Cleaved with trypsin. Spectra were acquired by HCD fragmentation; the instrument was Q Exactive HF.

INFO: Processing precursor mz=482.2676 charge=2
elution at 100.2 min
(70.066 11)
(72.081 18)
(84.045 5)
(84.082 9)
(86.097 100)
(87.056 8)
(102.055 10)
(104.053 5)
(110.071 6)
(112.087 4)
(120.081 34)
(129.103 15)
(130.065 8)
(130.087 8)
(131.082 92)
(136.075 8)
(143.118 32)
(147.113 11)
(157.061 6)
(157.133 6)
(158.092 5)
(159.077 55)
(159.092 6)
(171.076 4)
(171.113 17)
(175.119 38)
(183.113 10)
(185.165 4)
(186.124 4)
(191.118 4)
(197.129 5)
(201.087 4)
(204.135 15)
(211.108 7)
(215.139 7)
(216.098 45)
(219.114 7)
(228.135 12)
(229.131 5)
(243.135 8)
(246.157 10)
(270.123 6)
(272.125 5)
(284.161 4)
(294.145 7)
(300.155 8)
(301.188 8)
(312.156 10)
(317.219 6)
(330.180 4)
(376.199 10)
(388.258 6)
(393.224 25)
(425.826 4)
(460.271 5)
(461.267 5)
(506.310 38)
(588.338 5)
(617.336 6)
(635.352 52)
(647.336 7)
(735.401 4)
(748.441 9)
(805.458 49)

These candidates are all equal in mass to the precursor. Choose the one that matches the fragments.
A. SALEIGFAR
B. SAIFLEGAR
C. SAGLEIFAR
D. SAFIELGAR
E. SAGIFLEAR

C, namely SAGLEIFAR. How many b and y ions does each candidate match? 5 for A, 4 for B, 9 for C, 4 for D and 7 for E.

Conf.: firm, 99%
Matched peaks:
- 175.119: y1
- 246.157: y2
- 393.224: y3
- 506.310: y4
- 635.352: y5
- 748.441: y6
- 805.458: y7
- 159.077: b2
- 216.098: b3
- 158.092: y1-NH3
- 229.131: y2-NH3
- 376.199: y3-NH3
- 617.336: y5-H2O
- 131.082: a2
- 143.118: int GL-CO
- 171.113: int GL
- 191.118: int FA-CO
- 215.139: int LE-CO
- 219.114: int FA
- 243.135: int LE
- 300.155: int GLE
- 84.045: Imm-E-H2O
- 86.097: Imm-L/I
- 102.055: Imm-E
- 112.087: Imm-R-NH3
- 120.081: Imm-F